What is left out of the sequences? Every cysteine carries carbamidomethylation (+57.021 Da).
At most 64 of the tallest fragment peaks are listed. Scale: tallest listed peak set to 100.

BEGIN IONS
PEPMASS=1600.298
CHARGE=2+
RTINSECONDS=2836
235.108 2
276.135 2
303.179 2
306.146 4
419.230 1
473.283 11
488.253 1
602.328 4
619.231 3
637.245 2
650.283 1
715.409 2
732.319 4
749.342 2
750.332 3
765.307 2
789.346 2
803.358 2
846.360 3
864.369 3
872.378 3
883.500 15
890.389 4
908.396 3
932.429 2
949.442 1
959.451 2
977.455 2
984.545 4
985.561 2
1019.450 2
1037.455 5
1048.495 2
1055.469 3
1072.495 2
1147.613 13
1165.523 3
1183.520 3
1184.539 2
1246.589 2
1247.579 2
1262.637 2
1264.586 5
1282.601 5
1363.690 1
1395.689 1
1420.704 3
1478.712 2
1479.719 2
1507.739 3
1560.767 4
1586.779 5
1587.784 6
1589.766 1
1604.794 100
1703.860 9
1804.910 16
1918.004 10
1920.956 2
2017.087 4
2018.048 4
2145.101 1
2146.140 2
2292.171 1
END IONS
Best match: SFAIDDTGTFQVITVPSGTDYTPALEGLQR (confidence 99%)
Mods: none
Formula: C142H219N35O49
Calculated monoisotopic mass: 3198.5721 Da
Intensity explained: 82%
Cleavages seen: 22 of 29
Source protein: Collagen type VI alpha 6 chain (COL6A6, A0A4X1UYQ5)
Position in protein: 1907-1936
Organism: Sus scrofa
Precursor neutral mass: 3198.581 Da
Matched peaks: {"235.108": "b2", "276.135": "int FQ", "303.179": "y2", "306.146": "b3", "419.230": "b4", "473.283": "y4", "602.328": "y5", "715.409": "y6", "732.319": "b7-H2O", "750.332": "b7", "789.346": "b8-H2O", "883.500": "y8", "890.389": "b9-H2O", "908.396": "b9", "984.545": "y9", "1037.455": "b10-H2O", "1055.469": "b10", "1147.613": "y10", "1165.523": "b11-H2O", "1183.520": "b11", "1262.637": "y11", "1264.586": "b12-H2O", "1282.601": "b12", "1363.690": "y12", "1395.689": "b13", "1420.704": "y13", "1478.712": "b14-H2O", "1479.719": "b14-NH3", "1507.739": "y14", "1586.779": "y15-H2O", "1587.784": "y15-NH3", "1604.794": "y15", "1703.860": "y16", "1804.910": "y17", "1918.004": "y18", "2017.087": "y19", "2145.101": "y20", "2292.171": "y21"}

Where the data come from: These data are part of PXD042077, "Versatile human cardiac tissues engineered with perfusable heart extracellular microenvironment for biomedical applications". Species sampled: Sus scrofa domesticus. The sample: material: decellularized heart extracellular matrix hydrogel. Protein digestion was performed with trypsin. MS/MS on Q Exactive HF, fragmentation by HCD.